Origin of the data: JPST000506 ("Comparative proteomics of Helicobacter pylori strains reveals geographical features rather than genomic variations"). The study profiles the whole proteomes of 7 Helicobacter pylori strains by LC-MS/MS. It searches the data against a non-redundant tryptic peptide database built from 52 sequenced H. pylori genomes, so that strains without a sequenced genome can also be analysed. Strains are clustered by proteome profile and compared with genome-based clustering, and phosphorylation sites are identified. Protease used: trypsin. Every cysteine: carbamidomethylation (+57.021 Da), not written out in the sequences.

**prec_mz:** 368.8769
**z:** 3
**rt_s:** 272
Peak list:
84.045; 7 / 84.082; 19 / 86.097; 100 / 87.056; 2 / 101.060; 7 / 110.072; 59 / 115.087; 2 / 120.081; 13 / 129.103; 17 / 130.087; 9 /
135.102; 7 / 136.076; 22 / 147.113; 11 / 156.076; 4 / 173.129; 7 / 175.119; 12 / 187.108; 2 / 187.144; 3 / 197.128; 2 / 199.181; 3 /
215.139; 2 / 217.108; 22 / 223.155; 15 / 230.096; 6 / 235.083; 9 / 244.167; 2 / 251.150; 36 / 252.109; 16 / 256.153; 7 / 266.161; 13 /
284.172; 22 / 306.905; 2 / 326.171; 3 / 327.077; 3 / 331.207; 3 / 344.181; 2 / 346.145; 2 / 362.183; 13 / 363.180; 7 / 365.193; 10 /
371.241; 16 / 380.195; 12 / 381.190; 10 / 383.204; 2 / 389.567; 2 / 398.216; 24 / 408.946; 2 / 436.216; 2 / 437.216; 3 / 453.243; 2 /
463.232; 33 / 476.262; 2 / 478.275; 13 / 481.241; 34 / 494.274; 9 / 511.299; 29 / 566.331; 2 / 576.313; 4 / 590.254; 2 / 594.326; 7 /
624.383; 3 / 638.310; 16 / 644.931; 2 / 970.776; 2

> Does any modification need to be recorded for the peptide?
None to report.

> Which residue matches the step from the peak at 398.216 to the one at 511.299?
The interval measures 113.083 and matches leucine or isoleucine (L/I), residue mass 113.084.

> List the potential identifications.
HLETLLNHK (99%)

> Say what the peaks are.
147.113 -> y1, 284.172 -> y2, 398.216 -> y3, 511.299 -> y4, 256.153 -> y4^2+, 624.383 -> y5, 251.150 -> b2, 380.195 -> b3, 481.241 -> b4, 594.326 -> b5, 129.103 -> y1-H2O, 130.087 -> y1-NH3, 266.161 -> y2-H2O, 381.190 -> y3-NH3, 494.274 -> y4-NH3, 362.183 -> b3-H2O, 463.232 -> b4-H2O, 576.313 -> b5-H2O, 223.155 -> a2, 453.243 -> a4, 566.331 -> a5, 187.144 -> internal TL-CO, 197.128 -> internal TL-H2O, 215.139 -> internal TL, 252.109 -> internal NH, 326.171 -> internal LET-H2O, 344.181 -> internal LET, 365.193 -> internal LNH, 478.275 -> internal LLNH, 84.045 -> immonium E-H2O, 84.082 -> immonium K-NH3, 86.097 -> immonium L/I, 87.056 -> immonium N, 110.072 -> immonium H